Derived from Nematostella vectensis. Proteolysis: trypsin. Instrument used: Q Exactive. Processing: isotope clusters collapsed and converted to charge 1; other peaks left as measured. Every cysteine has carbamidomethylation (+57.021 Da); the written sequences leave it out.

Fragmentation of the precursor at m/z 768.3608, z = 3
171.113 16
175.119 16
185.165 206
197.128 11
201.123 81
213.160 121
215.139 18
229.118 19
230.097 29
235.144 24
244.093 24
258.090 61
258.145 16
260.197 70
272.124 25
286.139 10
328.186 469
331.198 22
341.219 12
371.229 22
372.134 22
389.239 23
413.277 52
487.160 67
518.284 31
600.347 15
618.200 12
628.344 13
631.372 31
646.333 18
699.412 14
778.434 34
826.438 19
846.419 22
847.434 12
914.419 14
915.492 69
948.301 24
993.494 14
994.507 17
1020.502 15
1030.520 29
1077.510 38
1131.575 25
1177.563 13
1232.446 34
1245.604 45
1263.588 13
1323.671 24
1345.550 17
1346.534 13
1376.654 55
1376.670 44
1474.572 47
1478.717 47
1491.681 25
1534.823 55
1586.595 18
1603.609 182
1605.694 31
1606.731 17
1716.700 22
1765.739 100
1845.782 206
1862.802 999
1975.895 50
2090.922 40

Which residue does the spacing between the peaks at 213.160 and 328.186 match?
The spacing of 115.026 matches aspartate (D), whose residue mass is 115.027.

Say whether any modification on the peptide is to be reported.
None.

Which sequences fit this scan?
#1 IVDIPCNDMNTDHFLEEIK, 0.99

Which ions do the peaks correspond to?
185.165 is a2, 201.123 is internal DI-28, 213.160 is b2, 229.118 is internal DI, 230.097 is internal PC-28, 258.090 is internal PC, 260.197 is y2, 328.186 is b3, 371.229 is y3-18, 372.134 is internal PCN, 389.239 is y3, 487.160 is internal PCND, 518.284 is y4, 618.200 is internal PCNDM, 631.372 is y5, 778.434 is y6, 915.492 is y7, 1030.520 is y8, 1131.575 is y9, 1245.604 is y10, 1376.654 is y11, 1491.681 is y12, 1765.739 is y14, 1845.782 is y15-17, 1862.802 is y15, 1975.895 is y16, 2090.922 is y17

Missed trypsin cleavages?
There are none.

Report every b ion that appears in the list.
b2 and b3.

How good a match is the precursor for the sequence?
Theoretical m/z = 768.3609, thus error = -0.2 ppm.